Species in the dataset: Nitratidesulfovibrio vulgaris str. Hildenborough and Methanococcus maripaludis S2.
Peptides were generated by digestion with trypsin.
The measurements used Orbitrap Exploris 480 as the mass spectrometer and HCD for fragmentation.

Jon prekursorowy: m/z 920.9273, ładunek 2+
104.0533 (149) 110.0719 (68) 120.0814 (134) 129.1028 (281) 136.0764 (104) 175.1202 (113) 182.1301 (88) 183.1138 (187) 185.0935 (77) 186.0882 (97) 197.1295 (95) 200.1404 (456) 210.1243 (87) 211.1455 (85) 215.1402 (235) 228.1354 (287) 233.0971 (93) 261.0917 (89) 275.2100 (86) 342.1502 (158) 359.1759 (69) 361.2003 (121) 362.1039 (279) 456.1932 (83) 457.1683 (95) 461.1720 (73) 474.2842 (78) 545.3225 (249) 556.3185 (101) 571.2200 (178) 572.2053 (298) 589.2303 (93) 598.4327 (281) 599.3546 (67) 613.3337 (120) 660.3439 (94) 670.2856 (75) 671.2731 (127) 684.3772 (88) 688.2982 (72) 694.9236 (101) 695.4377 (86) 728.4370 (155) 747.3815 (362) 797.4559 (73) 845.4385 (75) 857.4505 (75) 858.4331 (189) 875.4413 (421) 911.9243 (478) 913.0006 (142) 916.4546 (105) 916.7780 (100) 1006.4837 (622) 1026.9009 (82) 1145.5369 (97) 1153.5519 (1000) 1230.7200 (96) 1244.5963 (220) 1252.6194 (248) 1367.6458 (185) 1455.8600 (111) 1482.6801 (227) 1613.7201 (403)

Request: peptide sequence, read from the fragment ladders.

Precursor record: m/z 920.9273 | charge 2+ | neutral mass 1839.840 Da.

Reading the y ions from the C-terminus, with water plus a proton (19.018) as the start:
y1 175.1202: +156.1024 = R
y2 361.2003: +186.0801 = W
y3 474.2842: +113.0839 = L/I
y4 545.3225: +71.0383 = A
y5 660.3439: +115.0214 = D
y6 747.3815: +87.0376 = S
y7 875.4413: +128.0598 = Q
y8 1006.4837: +131.0424 = M
y9 1153.5519: +147.0682 = F
y10 1252.6194: +99.0675 = V
y11 1367.6458: +115.0264 = D
y12 1482.6801: +115.0343 = D
y13 1613.7201: +131.0400 = M
What remains between the final y ion and the whole peptide (MH+)? 227.13 = possibly A + R, or L/I + N, or Q + V (order not shown)

b series, reading in from the N-terminus, initial value a proton (1.007):
b2 228.1354: +227.1281 = possibly A + R, or L/I + N, or Q + V (order not shown)
b3 359.1759: +131.0405 = M
b5 589.2303: +230.0544 = maybe D + D
b6 688.2982: +99.0679 = V

Partial sequence: (227.1281 Da)MDDVFMQSDALWR. Mass does not tell L from I, so L stands for either.

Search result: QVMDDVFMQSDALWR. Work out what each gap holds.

- QV: calculated 227.127, observed 227.1281
The whole peptide comes to 1839.828 Da, against 1839.840 measured.

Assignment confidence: high
Peak annotations: 104.0533 M immonium; 120.0814 F immonium; 175.1202 y1; 200.1404 a2; 210.1243 b2-H2O; 228.1354 b2; 342.1502 b3-NH3; 359.1759 b3; 361.2003 y2; 362.1039 int. MDD; 456.1932 b4-H2O; 461.1720 int. VMDD; 474.2842 y3; 545.3225 y4; 571.2200 b5-H2O; 572.2053 b5-NH3; 589.2303 b5; 660.3439 y5; 670.2856 b6-H2O; 671.2731 b6-NH3; 688.2982 b6; 747.3815 y6; 875.4413 y7; 911.9243 precursor-H2O++; 1006.4837 y8; 1153.5519 y9; 1252.6194 y10; 1367.6458 y11; 1482.6801 y12; 1613.7201 y13